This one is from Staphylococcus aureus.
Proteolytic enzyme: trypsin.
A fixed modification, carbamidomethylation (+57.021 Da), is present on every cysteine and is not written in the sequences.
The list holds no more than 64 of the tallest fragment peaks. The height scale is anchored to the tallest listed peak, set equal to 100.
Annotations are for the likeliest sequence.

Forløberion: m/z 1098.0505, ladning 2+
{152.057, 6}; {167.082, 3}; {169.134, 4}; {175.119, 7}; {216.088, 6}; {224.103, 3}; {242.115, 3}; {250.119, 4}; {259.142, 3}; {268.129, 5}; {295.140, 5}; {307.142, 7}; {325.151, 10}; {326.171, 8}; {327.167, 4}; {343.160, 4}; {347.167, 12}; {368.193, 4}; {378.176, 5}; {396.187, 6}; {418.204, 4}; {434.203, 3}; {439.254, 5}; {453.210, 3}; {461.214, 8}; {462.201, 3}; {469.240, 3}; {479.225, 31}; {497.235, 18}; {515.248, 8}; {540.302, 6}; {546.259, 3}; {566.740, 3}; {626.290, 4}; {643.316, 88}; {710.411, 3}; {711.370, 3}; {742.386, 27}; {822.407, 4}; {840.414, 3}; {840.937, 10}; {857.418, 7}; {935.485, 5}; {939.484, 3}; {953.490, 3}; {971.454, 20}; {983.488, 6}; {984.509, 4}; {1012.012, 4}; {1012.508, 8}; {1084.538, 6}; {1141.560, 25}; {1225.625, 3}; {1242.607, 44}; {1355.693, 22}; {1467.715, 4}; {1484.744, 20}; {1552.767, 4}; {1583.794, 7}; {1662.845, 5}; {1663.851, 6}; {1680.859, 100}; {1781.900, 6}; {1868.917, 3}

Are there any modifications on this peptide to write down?
No, there is none to report.

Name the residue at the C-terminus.
Residue: arginine (R).

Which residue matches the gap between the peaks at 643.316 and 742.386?
The gap comes to 99.070. The residue that fits is valine (V), residue mass 99.068.

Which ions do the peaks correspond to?
175.119 (y(1)); 224.103 (internal-GPS-H2O); 242.115 (internal-GPS); 326.171 (internal-PVE); 327.167 (b(4)); 343.160 (internal-IND); 347.167 (y(3)); 396.187 (b(5)-H2O); 418.204 (y(4)); 439.254 (internal-PVEI); 497.235 (b(6)-H2O); 515.248 (b(6)); 540.302 (internal-PVEIT); 546.259 (y(5)); 626.290 (y(6)-NH3); 643.316 (y(6)); 711.370 (b(8)); 742.386 (y(7)); 822.407 (b(9)-H2O); 840.414 (b(9)); 840.937 (y(16)++); 857.418 (y(8)); 935.485 (b(10)-H2O); 953.490 (b(10)); 971.454 (y(9)); 983.488 (y(19)++); 1012.012 (y(20)++); 1012.508 (y(20)++ M+1); 1084.538 (y(10)); 1141.560 (y(11)); 1242.607 (y(12)); 1355.693 (y(13)); 1467.715 (y(14)-NH3); 1484.744 (y(14)); 1552.767 (b(16)); 1583.794 (y(15)); 1662.845 (y(16)-H2O); 1663.851 (y(16)-NH3); 1680.859 (y(16)); 1781.900 (y(17)); 1868.917 (y(18))

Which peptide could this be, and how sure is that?
TAGPSTPVEITGINDVPQAGDR, near certain, 99%

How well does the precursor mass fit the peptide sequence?
The computed m/z is 1098.0506; the error is therefore -0.1 ppm.

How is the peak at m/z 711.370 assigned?
m/z 711.370 represents b(8), namely the first 8 residues (TAGPSTPV), charge 1+.

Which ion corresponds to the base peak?
mz=1680.859; ion=y(16); description=the last 16 residues (PVEITGINDVPQAGDR), charge 1+

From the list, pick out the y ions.
y1, y3, y4, y5, y6, y7, y8, y9, y10, y11, y12, y13, y14, y15, y16, y17, y18, y19 and y20.